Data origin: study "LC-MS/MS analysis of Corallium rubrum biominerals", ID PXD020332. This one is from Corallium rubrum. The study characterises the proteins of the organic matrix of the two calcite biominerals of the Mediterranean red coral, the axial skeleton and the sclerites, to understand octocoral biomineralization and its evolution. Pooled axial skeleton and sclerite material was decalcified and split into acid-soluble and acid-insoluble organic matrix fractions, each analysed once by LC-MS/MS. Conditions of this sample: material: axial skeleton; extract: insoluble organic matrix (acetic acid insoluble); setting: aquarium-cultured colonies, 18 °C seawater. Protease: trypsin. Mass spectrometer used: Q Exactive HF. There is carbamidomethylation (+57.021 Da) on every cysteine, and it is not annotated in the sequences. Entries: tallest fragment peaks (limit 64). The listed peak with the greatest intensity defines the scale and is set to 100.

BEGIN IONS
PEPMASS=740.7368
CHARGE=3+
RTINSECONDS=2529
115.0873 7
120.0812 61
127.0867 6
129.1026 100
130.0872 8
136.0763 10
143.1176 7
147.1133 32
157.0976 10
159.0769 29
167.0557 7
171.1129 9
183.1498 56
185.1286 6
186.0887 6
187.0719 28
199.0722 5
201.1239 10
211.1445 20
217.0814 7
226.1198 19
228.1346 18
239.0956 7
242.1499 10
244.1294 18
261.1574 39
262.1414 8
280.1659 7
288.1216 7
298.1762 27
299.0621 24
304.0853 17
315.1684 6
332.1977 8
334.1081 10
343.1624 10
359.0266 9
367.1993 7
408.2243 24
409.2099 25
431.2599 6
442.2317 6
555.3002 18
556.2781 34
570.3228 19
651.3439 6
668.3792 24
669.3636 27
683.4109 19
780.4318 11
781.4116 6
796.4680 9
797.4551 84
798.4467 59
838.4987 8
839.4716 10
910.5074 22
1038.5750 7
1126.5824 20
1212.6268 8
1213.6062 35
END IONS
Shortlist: {"KVGQ[+0.9840]GVINPLSSEAVALFFN[+0.9840]K": "90%"}
Theoretical neutral mass: 2219.1838 Da; Protein: Scleritin (I1VRM5); Residues whose order the peaks leave open: K1-V6, P9-L10, S12-E13, V15-A16
Ions assigned:
mz,ion
147.1133,y1
262.1414,y2
409.2099,y3
556.2781,y4
669.3636,y5
839.4716,y7
910.5074,y8
1126.5824,y10
1213.6062,y11
570.3228,b6
683.4109,b7
797.4551,b8
129.1026,y1-H2O
130.0872,y1-NH3
244.1294,y2-H2O
211.1445,b2-NH3
780.4318,b8-NH3
242.1499,AVA internal
280.1659,PLS-H2O internal
288.1216,SEA internal
298.1762,PLS internal
332.1977,ALF internal
343.1624,VGQ[+0.9840]G internal
120.0812,immonium F